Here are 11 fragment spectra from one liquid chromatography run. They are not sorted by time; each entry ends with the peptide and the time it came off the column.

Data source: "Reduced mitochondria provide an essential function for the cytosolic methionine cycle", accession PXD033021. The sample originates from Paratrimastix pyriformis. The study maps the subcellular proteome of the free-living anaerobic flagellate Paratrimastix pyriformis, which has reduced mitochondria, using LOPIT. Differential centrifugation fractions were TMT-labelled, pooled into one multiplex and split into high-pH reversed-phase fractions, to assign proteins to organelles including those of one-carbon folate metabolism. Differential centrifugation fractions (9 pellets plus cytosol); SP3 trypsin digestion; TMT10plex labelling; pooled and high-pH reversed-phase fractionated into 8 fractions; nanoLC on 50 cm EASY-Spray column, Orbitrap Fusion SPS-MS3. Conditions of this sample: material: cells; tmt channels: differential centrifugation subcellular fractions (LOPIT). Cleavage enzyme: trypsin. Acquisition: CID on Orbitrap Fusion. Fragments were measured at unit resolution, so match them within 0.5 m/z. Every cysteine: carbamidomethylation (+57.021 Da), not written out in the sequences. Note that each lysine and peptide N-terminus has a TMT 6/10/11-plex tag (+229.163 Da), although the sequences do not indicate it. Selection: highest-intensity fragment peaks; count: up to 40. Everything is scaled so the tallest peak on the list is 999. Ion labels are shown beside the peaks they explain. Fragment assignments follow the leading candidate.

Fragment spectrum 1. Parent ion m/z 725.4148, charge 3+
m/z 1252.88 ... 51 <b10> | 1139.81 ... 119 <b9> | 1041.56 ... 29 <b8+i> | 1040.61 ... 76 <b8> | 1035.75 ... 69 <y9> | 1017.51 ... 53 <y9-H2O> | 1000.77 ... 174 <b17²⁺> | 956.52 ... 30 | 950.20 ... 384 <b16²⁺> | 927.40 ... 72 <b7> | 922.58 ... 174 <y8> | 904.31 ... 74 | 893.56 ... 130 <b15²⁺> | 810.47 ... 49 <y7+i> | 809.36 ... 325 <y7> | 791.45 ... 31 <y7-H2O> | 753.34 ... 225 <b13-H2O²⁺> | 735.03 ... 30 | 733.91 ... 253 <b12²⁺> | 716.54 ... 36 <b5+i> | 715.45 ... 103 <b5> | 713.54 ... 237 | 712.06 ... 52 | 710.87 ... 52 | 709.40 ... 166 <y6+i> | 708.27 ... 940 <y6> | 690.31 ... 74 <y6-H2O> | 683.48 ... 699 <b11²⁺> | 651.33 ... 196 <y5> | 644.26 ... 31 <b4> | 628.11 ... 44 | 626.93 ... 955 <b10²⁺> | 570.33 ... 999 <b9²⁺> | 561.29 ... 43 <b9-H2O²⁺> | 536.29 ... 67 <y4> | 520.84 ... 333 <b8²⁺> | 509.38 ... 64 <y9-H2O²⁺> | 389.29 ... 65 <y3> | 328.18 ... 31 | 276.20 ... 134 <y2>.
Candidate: VVSEAPDLVLLTGDFLTR [0.99]
Eluted at 168.4 min

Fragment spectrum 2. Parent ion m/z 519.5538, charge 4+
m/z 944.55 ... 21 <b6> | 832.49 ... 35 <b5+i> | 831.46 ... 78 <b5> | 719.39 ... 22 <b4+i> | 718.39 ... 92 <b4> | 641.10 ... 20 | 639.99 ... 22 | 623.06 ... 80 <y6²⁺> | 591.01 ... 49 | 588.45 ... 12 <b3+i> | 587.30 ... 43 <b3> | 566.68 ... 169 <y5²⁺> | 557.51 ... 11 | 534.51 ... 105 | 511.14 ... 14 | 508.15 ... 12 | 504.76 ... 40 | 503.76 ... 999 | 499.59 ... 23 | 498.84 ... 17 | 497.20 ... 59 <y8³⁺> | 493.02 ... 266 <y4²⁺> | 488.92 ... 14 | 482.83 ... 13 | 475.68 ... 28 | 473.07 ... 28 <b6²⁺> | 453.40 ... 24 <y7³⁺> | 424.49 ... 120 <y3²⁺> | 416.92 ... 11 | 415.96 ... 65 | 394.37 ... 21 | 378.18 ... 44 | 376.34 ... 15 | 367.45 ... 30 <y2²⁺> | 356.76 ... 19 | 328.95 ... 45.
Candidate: DLEMLLM(+15.99)HNKK [0.99]
Eluted at 91.7 min

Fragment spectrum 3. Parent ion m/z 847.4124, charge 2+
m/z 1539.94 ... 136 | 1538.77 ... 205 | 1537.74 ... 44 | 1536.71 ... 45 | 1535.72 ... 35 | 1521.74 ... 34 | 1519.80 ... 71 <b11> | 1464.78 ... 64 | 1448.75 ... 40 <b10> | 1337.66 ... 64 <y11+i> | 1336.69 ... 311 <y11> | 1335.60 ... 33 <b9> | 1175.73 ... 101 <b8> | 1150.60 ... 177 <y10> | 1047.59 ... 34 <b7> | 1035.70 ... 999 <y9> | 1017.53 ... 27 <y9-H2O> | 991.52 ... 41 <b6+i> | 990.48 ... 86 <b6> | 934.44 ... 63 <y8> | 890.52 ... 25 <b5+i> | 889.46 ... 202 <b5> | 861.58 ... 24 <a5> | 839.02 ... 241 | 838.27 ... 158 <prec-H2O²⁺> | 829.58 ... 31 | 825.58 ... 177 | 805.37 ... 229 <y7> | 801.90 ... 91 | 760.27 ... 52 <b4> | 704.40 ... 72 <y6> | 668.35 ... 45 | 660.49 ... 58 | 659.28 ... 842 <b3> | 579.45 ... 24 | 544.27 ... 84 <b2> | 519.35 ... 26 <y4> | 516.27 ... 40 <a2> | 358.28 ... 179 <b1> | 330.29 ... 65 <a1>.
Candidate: QWDTETGQCLAR [0.99]
Eluted at 75.2 min

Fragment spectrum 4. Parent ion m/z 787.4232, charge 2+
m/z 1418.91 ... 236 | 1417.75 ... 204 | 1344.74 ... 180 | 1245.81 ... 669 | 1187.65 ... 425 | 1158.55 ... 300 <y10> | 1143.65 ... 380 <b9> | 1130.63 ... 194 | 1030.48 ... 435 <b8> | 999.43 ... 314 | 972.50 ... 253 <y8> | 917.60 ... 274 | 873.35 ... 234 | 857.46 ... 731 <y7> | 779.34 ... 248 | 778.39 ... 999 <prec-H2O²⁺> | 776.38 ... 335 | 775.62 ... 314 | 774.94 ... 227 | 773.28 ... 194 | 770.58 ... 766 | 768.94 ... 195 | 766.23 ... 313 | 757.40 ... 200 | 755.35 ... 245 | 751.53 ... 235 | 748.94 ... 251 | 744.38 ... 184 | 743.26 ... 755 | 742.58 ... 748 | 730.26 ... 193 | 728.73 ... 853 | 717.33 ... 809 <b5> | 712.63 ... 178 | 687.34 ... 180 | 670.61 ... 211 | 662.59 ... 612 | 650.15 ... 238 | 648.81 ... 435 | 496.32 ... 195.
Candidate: VSGEDEALIQQR [0.99]
Eluted at 75.7 min

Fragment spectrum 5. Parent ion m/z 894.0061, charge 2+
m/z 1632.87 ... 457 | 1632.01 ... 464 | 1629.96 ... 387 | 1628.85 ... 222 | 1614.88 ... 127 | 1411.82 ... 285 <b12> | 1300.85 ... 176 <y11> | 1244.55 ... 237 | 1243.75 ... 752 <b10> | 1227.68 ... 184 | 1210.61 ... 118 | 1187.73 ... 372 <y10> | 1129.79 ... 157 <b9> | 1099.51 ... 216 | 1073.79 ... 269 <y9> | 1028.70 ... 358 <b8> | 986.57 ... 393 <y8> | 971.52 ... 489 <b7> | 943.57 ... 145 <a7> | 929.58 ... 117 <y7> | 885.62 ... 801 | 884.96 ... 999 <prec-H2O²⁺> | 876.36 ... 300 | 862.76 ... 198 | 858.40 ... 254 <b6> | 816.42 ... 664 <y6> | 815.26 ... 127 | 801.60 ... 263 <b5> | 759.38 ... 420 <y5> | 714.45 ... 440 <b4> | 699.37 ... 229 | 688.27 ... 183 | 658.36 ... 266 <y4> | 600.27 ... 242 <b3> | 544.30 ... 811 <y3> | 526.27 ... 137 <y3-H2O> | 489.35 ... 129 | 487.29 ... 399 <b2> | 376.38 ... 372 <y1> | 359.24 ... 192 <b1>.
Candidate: EQLNSGLGTNPAK [0.99]
Eluted at 75.2 min

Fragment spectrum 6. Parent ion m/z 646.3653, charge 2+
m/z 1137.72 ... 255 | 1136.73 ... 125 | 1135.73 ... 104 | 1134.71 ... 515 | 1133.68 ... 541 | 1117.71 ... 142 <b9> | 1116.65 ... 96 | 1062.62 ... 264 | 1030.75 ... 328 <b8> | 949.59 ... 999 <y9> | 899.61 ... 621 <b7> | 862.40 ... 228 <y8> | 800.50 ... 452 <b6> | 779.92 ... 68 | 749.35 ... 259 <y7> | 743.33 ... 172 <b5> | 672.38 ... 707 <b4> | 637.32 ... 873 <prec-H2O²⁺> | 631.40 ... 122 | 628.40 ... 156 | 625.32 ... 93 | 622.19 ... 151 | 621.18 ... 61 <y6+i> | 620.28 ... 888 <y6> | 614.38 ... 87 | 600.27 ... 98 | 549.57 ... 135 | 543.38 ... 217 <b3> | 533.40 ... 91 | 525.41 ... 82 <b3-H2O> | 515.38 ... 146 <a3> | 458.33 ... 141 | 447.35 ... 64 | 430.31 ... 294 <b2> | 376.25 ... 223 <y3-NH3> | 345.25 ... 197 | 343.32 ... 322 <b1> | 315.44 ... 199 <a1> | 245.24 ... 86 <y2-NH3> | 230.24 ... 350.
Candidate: LSLEAGVMSR [0.99]
Eluted at 95.8 min

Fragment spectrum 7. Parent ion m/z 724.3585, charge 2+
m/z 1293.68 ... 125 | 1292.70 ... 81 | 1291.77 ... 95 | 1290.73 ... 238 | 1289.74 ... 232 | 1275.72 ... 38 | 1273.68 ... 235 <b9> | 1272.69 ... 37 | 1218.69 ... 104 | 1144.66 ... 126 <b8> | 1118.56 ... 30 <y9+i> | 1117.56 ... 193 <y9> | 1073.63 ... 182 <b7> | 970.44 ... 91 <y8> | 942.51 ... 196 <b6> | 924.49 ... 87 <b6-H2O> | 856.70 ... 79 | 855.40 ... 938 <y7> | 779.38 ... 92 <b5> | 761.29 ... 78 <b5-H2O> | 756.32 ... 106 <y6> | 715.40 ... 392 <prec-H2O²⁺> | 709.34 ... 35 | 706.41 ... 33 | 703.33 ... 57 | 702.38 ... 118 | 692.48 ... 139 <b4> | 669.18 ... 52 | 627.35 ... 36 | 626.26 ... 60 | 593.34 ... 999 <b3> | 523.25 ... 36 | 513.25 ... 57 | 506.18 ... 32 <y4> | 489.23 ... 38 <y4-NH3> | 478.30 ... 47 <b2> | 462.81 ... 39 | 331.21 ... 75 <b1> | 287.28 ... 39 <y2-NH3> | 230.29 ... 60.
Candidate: TFDVSYMAER [0.99]
Eluted at 97.1 min

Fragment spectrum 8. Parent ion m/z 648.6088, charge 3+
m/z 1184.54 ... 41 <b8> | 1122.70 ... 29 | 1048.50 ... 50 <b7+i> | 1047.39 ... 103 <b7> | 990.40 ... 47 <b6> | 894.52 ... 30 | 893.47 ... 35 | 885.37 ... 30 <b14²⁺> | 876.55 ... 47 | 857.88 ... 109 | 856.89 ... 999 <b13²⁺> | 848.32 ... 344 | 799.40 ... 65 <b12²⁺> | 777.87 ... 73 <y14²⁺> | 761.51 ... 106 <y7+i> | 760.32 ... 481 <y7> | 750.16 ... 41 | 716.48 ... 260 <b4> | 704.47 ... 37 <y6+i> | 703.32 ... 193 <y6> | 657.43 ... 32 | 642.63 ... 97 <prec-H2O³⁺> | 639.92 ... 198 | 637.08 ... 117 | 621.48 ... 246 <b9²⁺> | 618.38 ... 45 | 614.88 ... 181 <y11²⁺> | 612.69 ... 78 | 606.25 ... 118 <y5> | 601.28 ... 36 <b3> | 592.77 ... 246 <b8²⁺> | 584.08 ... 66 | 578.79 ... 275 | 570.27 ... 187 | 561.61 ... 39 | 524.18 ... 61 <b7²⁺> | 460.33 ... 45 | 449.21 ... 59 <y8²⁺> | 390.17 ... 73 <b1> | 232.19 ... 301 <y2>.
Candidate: CPNDCNGHGPCVDGR [0.99]
Eluted at 38.3 min

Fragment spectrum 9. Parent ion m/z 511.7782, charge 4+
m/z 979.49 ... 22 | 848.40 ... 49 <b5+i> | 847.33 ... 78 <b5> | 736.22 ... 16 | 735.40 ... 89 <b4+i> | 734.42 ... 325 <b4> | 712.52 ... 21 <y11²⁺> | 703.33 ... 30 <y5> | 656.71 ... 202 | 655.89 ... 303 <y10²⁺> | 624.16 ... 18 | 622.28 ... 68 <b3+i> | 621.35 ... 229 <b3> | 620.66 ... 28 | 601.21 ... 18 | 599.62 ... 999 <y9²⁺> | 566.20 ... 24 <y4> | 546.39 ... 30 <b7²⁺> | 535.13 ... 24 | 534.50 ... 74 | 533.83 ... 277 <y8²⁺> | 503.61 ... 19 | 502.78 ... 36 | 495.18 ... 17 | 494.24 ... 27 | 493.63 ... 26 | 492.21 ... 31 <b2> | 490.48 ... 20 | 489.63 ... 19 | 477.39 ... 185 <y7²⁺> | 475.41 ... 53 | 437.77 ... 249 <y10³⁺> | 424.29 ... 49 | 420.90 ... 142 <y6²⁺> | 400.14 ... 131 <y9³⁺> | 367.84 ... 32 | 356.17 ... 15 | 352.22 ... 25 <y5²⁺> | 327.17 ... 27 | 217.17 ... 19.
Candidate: FDELLMLLHHYVER [0.99]
Eluted at 155.2 min

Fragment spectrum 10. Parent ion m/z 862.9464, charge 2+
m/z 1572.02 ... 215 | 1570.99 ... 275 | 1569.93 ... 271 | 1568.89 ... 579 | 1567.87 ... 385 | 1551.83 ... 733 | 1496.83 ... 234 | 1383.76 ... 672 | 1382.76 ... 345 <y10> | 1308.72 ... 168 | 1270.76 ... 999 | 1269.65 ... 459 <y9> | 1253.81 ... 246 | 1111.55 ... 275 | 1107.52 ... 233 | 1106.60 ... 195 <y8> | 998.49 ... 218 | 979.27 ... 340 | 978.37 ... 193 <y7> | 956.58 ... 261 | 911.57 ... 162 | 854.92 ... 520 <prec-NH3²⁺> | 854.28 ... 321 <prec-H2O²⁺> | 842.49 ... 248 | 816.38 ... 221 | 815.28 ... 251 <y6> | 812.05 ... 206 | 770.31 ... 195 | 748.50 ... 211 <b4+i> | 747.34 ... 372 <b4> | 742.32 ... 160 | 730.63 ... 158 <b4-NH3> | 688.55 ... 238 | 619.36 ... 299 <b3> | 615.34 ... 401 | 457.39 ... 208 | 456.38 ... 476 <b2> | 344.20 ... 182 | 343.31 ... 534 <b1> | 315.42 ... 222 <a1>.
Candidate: LIYQYSFYQDR [0.99]
Eluted at 115.9 min

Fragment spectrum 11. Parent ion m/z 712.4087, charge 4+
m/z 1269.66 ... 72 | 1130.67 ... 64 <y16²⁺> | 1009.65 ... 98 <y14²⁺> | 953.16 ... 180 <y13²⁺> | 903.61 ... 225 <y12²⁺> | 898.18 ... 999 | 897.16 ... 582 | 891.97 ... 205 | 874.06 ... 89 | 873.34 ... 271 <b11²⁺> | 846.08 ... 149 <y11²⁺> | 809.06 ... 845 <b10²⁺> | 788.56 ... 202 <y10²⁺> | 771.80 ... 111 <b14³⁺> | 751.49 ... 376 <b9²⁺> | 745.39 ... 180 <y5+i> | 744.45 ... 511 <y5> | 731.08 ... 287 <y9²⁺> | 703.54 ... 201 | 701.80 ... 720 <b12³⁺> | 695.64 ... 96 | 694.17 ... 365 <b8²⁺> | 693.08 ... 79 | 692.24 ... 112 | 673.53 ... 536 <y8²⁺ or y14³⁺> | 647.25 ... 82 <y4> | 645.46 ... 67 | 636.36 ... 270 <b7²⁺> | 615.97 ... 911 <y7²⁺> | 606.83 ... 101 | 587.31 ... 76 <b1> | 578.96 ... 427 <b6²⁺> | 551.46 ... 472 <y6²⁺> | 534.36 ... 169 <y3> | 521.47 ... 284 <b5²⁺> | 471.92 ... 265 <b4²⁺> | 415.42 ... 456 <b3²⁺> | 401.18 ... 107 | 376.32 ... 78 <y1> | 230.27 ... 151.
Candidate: KIEIVDDDDDEKPLGTK [0.99]
Eluted at 93.2 min